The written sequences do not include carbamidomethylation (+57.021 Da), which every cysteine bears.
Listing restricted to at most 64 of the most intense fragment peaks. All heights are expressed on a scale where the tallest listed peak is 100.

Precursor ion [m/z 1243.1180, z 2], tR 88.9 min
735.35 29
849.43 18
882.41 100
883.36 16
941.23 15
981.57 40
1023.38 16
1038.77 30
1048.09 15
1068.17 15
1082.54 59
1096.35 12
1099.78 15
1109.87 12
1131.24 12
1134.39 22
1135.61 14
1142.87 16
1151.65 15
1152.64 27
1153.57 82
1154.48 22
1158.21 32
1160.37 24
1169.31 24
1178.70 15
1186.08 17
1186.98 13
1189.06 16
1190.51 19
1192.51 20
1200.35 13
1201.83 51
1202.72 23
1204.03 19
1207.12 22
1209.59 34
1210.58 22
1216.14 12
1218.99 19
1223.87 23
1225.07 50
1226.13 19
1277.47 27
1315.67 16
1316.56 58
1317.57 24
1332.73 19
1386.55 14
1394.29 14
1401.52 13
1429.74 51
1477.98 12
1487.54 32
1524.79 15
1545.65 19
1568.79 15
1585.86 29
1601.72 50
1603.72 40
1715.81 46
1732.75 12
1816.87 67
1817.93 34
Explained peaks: 735.35 -> y6, 882.41 -> y7 +F, 981.57 -> y8 +V, 1082.54 -> y9 +T, 1153.57 -> y10 +A, 1316.56 -> y11 +Y, 1429.74 -> y12 +L, 1601.72 -> y14 +GD, 1715.81 -> y15 +N, 1816.87 -> y16 +T, 1158.21 -> y21^2+, 1332.73 -> b13, 1603.72 -> b16 +ATV, 1315.67 -> b13-NH3, 1386.55 -> b14-NH3, 1585.86 -> b16-H2O, 1732.75 -> b17-H2O, 883.36 -> y7 isotope, 1154.48 -> y10 isotope, 1317.57 -> y11 isotope, 1817.93 -> y16 isotope
Best candidate: LGVGDNITNGDLYATVFENTLMK
How sure: very high
Other possibilities: none
Calculated monoisotopic mass: 2484.2206 Da | Error: +0.3 ppm | Matched intensity: 49% | Backbone bonds with an ion: 11 of 22 | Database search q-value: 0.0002 | Neutral mass: 2484.221 Da | Residues whose order the peaks leave open: L1-G2, V3-I7, G10-D11, E18-K23

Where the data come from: The digestion used trypsin. The fragmentation method was CID. The fragment scans are low resolution (about ±0.5 m/z).